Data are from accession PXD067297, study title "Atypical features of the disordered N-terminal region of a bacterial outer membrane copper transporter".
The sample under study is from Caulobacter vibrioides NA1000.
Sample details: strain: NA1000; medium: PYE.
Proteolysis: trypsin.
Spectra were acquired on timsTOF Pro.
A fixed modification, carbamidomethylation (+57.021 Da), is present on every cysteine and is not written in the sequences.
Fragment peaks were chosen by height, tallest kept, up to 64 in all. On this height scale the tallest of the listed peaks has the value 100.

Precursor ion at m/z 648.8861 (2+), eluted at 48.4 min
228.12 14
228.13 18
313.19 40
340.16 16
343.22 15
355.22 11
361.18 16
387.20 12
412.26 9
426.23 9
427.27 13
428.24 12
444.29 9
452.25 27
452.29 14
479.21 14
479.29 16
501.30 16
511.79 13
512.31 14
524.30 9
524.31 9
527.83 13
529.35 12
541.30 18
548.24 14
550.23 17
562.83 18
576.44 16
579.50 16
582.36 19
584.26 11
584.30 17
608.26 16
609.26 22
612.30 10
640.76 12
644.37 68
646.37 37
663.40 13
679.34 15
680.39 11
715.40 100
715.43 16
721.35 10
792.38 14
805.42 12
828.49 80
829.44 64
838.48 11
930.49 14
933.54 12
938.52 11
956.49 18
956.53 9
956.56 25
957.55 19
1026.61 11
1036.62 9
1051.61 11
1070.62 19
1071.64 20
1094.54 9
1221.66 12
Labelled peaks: b3 = 228.13, int. ALQ = 313.19, b5-NH3 = 452.25, y4-NH3 = 512.31, y4 = 529.35, b6 = 582.36, y5 = 644.37, y6 = 715.40, y7 = 828.49, y8 = 956.56, y9-H2O = 1051.61
Candidates, best first:
* GVALQLADLIQR - 99%
Chemical formula: C57H101N17O17
Monoisotopic mass: 1295.7561 Da
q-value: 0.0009
Taxon: Caulobacter vibrioides
Residues the ladder does not order: G1-A3, L9-R12